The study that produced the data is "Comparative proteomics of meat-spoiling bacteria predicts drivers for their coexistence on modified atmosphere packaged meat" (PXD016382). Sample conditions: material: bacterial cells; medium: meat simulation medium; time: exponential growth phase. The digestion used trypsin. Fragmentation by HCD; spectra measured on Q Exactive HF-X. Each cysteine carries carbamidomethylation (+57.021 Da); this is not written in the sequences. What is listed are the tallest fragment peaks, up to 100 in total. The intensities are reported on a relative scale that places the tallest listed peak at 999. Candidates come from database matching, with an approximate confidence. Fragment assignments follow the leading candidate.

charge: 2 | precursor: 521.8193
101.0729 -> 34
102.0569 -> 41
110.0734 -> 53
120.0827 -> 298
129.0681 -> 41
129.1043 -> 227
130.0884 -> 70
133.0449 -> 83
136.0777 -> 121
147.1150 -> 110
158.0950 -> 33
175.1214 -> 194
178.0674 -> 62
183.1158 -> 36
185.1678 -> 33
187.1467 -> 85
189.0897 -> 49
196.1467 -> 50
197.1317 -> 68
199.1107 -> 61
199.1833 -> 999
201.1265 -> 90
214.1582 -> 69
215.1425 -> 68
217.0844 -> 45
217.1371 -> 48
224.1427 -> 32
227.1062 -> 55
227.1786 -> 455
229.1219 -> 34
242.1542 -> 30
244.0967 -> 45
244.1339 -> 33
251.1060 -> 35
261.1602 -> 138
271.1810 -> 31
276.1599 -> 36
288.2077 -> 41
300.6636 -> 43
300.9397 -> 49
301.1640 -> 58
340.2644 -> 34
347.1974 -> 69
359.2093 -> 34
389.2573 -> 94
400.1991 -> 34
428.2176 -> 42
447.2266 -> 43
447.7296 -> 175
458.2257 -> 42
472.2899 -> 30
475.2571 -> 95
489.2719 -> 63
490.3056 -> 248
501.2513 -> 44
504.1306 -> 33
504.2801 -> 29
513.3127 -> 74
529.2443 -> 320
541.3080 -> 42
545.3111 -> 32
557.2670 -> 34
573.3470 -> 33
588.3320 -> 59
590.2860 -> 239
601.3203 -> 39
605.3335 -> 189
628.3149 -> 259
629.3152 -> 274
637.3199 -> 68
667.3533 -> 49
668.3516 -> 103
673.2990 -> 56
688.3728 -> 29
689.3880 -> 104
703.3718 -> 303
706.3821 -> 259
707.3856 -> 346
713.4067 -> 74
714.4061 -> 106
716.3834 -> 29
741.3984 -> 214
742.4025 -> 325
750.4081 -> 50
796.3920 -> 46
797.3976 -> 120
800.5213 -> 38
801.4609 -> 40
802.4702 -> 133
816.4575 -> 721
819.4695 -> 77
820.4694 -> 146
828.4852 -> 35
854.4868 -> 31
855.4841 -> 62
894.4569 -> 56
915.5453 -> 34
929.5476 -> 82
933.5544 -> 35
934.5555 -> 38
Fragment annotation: 101.0729 is immonium Q; 102.0569 is immonium E; 129.1043 is y1-H2O; 130.0884 is y1-NH3; 147.1150 is y1; 199.1833 is a2; 227.1786 is b2; 276.1599 is y2; 340.2644 is b3; 347.1974 is y3; 428.2176 is internal IDQA; 475.2571 is y4; 590.2860 is y5; 703.3718 is y6; 816.4575 is y7; 929.5476 is y8
Suggested sequence: IIIIDQAEK 0.99
Modified residues: none | Chemical formula: C47H83N11O15 | Error: +16.3 ppm | Matched intensity: 33% | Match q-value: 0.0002 | Observed mass: 1041.624 Da
Apparently also in the isolation window: ERNEVLLTDTTLR/3 at m/z 520.62, with 175.1214 is y1; 288.2077 is y2; 389.2573 is y3; 400.1991 is b3; 490.3056 is y4; 529.2443 is b4; 605.3335 is y5; 628.3149 is b5; 706.3821 is y6; 741.3984 is b6; 819.4695 is y7; 854.4868 is b7